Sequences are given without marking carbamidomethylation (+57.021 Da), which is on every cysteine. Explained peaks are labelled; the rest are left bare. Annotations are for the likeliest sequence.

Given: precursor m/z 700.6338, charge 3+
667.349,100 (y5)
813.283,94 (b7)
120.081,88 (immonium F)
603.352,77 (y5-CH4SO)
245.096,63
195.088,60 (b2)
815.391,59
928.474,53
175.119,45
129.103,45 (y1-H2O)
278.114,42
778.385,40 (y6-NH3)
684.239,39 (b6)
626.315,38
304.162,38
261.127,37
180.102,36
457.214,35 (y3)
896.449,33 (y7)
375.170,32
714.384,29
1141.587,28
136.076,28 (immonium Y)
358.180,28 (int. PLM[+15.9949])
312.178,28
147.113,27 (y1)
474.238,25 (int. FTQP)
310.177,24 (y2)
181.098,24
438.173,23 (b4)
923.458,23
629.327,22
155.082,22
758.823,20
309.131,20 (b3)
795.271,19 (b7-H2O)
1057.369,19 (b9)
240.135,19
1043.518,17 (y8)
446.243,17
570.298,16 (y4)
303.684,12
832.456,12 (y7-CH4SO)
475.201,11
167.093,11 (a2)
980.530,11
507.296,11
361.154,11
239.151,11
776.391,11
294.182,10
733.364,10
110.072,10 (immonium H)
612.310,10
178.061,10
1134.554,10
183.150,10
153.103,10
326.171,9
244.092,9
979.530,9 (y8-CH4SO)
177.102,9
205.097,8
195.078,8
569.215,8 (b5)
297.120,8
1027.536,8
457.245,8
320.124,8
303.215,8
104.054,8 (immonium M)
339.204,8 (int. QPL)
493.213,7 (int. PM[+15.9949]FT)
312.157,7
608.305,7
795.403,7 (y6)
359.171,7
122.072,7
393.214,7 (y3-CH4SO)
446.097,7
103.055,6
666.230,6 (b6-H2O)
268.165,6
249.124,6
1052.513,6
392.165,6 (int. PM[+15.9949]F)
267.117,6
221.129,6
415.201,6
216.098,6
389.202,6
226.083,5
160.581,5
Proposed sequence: GHNEMDEPM[+15.9949]FTQPLM[+15.9949]YK
Chance of being right: 99%
Modified residues: oxidation on M9 and oxidation on M15
Formula: C90H134N22O30S3
Theoretical neutral mass: 2098.8798 Da
Share of listed intensity explained: 49%
Neutral mass: 2098.880 Da

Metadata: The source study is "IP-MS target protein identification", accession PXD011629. Monoclonal antibodies were used to immunoprecipitate their target proteins from cell culture extracts, maize or zebrafish tissue lysates. The specific bands, identified by comparison with a negative antibody control on SDS-PAGE and Western blot, were excised and analysed by LC-MS/MS to identify the antigen. Antibody cross-linked to CNBr-activated Sepharose 4B, pull-down from membrane or nuclear extracts; target band excised from Coomassie-stained SDS-PAGE, in-gel digested; LC-MS/MS on Q Exactive or LTQ Orbitrap Velos. Recorded for this sample: material: SDS-PAGE gel band of immunoprecipitate; treatment: immunoprecipitation with monoclonal antibody; extract: antibody pull-down, in-gel digest. The peptides result from digestion with trypsin. MS2 fragmentation method: HCD.